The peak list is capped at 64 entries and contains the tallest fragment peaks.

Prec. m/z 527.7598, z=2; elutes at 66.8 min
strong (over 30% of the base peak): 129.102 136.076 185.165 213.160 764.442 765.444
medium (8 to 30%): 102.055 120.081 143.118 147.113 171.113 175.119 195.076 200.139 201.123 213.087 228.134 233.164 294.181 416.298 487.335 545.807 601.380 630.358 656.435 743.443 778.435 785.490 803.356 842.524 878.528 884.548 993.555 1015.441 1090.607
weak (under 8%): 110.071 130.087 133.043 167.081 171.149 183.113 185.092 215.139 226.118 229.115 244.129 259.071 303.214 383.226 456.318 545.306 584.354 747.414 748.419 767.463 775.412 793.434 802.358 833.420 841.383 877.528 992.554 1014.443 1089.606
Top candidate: EM(+15.99)EELIFK
How sure: 90%
Modifications: oxidation on M2
Formula: C47H75N9O16S
Calculated monoisotopic mass: 1053.5052 Da
Precursor mass error: -0.2 ppm
Bonds covered: 3 of 7
Order taken from the database: E1-M2, E3-I6
Annotation: 147.11 y1 | 294.18 y2 | 778.44 y6 | 129.10 y1-H2O | 130.09 y1-NH3 | 213.09 b2-CH4SO | 259.07 b2-H2O | 102.06 a1 | 120.08 imm F
Further peaks fit a co-eluting peptide: VINLDKDSEPDIYNAIKR (4+, m/z 526.53): 175.12 y1 | 213.16 b2 | 303.21 y2 | 416.30 y3 | 487.34 y4 | 601.38 y5 | 764.44 y6 | 877.53 y7 | 992.55 y8 | 1089.61 y9

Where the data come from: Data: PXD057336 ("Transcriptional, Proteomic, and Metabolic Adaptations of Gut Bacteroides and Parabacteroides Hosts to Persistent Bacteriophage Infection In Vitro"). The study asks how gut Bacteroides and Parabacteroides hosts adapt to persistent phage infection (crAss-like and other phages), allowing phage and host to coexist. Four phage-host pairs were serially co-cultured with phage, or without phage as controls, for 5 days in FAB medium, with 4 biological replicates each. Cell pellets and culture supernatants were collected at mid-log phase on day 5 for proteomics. Proteins were cut into peptides with trypsin. Acquisition details: instrument Orbitrap Exploris 480, fragmentation HCD.